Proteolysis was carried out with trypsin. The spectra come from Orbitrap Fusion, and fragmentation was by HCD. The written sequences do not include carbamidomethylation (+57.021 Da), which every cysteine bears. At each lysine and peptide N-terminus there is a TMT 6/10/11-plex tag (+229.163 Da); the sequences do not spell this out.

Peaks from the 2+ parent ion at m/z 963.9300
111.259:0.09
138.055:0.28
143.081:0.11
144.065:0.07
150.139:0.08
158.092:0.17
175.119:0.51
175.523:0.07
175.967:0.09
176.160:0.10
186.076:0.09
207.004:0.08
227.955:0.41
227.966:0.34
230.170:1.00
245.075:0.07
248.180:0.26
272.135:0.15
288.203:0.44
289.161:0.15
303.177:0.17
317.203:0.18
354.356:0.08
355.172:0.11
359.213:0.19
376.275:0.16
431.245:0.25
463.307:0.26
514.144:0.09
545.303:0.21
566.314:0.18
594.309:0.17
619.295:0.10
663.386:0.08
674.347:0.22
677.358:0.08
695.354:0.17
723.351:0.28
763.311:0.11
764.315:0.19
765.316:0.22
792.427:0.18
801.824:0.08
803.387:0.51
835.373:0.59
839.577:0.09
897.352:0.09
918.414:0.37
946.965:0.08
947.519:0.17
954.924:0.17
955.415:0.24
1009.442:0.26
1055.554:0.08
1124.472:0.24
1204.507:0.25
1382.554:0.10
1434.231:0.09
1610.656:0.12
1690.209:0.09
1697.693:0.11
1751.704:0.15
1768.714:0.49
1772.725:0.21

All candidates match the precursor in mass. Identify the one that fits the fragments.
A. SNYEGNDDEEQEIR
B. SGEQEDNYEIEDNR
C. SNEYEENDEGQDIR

A

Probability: 0.99
Interpreted peaks: 230.170 is cleaved tag, 803.387 is y6, 175.119 is y1, 288.203 is y2, 918.414 is y7, 723.351 is b4, 1009.442 is b7, 431.245 is b2, 1204.507 is y10, 955.415 is p-NH3++, 1124.472 is b8, 674.347 is y5, 545.303 is y4, 317.203 is b1, 566.314 is a3, 594.309 is b3, 158.092 is y1-NH3, 954.924 is p-H2O++, 695.354 is a4, 1610.656 is y13, 1382.554 is b10